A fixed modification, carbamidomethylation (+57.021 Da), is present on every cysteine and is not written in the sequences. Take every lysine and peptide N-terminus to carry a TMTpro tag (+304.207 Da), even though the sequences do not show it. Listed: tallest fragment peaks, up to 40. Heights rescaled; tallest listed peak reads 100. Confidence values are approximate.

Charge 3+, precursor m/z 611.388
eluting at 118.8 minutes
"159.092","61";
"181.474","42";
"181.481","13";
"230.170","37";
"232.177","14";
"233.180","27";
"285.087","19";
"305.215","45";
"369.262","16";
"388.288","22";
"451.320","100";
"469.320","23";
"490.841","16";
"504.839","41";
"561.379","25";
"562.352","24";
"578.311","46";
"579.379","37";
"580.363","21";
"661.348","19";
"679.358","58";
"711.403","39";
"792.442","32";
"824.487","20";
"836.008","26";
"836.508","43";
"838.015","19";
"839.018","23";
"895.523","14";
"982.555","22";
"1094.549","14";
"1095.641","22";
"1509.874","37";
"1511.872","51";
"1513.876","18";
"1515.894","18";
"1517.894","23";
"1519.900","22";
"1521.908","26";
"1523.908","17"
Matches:
* KLSAIMEK - 99%
PTMs: only the fixed ones; Intensity explained: 34%; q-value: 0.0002; Protein match: Adenylate kinase isoenzyme 1 (Ak1, Q9R0Y5); Position in protein: 56-63; Organism: Mus musculus; Measured neutral mass: 1831.142 Da
Peak labels: 305.215 = tag ion, 369.262 = b1^2, 451.320 = y1, 469.320 = b3^2, 504.839 = b4^2, 561.379 = b5^2, 562.352 = y2-H2O, 580.363 = y2, 711.403 = y3, 824.487 = y4, 895.523 = y5, 982.555 = y6, 1095.641 = y7

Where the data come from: Organisms in this study: Homo sapiens and Mus musculus. enzyme=trypsin. Spectra were acquired by HCD fragmentation; the instrument was Orbitrap Eclipse.